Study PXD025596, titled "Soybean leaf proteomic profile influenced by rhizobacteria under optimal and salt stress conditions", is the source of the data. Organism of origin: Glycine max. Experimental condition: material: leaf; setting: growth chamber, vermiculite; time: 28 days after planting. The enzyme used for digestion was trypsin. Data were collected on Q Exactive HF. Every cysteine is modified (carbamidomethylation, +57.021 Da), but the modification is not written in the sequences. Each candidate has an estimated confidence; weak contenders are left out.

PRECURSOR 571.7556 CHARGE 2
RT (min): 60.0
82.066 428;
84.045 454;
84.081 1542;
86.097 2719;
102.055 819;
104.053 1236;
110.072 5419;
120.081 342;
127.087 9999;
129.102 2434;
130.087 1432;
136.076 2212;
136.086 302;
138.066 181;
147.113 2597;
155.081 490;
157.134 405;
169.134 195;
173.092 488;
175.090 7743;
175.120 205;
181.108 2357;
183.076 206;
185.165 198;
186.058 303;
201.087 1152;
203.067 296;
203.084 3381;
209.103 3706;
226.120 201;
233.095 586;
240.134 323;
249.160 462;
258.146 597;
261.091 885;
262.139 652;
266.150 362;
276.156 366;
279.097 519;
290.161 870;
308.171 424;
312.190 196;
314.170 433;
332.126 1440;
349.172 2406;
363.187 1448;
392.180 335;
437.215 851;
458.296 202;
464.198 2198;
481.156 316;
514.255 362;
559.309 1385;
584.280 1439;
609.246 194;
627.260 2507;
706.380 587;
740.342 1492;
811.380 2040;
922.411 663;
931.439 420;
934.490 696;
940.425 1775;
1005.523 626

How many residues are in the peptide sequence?
10 residues in total.

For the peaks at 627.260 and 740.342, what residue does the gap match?
The gap comes to 113.082. The residue that fits is leucine or isoleucine (L/I), residue mass 113.084.

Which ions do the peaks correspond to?
84.045 -> immonium E-H2O | 84.081 -> immonium K-NH3 | 86.097 -> immonium L/I | 102.055 -> immonium E | 104.053 -> immonium M | 129.102 -> y(1)-H2O | 130.087 -> y(1)-NH3 | 136.076 -> immonium Y | 147.113 -> y(1) | 173.092 -> internal EA-CO | 175.090 -> a(2) | 183.076 -> internal EA-H2O | 201.087 -> internal EA | 203.067 -> internal DS | 203.084 -> b(2) | 233.095 -> internal ME-CO | 261.091 -> internal ME | 262.139 -> y(2) | 279.097 -> internal YD | 314.170 -> internal EAL | 332.126 -> b(3) | 349.172 -> y(3) | 392.180 -> internal LYD | 464.198 -> y(4) | 481.156 -> internal YDSD | 609.246 -> y(5)-H2O | 627.260 -> y(5) | 740.342 -> y(6) | 811.380 -> y(7) | 922.411 -> y(8)-H2O | 940.425 -> y(8)

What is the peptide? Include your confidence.
AMEALYDSDK
Estimated confidence: confident
Probable co-eluting peptide: HAVEFPVSEK, charge 2, m/z 571.80; its peaks: 209.103 -> b(2) | 276.156 -> y(2) | 308.171 -> b(3) | 363.187 -> y(3) | 437.215 -> b(4) | 559.309 -> y(5) | 584.280 -> b(5) | 706.380 -> y(6) | 934.490 -> y(8) | 1005.523 -> y(9)